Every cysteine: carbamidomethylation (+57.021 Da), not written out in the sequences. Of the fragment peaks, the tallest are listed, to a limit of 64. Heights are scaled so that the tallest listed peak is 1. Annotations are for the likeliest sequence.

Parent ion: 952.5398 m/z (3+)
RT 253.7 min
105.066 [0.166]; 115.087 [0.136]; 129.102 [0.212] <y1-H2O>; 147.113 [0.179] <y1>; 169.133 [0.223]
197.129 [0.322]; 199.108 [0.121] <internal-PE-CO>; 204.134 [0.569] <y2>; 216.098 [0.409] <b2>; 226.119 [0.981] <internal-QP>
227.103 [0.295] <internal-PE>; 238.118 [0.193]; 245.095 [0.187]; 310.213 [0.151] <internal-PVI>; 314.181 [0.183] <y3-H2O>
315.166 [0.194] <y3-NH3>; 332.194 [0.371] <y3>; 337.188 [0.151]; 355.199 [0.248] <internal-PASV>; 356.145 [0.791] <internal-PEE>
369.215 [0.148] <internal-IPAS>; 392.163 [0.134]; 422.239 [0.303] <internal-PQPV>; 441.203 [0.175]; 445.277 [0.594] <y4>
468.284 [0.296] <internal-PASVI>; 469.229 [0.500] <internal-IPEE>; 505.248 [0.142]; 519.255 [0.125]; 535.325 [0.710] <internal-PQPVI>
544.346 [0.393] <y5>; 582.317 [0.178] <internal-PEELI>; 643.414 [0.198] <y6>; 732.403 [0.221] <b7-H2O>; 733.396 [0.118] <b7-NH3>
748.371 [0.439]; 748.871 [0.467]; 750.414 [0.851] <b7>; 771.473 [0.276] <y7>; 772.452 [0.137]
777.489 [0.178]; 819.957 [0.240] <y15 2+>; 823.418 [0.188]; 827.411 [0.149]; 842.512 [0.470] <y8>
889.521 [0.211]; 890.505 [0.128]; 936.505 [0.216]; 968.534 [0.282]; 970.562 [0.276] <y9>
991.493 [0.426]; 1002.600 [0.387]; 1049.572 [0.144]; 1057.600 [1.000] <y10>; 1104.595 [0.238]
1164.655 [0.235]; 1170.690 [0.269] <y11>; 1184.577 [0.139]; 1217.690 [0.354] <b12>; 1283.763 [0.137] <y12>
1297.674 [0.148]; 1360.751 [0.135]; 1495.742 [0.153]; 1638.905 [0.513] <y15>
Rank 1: SQPQPVIPASVIPEELISQAQVVLQGK 90%
Modifications: none
Explained intensity: 67%
Protein match: E3 ubiquitin-protein ligase UBR5 (UBR5, O95071)
Protein positions: 174-200
Organism: Homo sapiens
Stretches of unproven order: S1-Q2, P3-I7, P8-I12, P13-E15
Likely co-fragmented peptide: VPVPFSMPIPVPVPM[+15.9949]FLPTTLESTDK, charge 3, m/z 952.51; its peaks: 197.129 [b2], 968.534 [b9], 991.493 [y9], 1164.655 [b11], 1495.742 [y13]

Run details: Sample organism: Homo sapiens. Recorded for this sample: material: cell line; strain: A2780. Spectra were acquired by HCD fragmentation.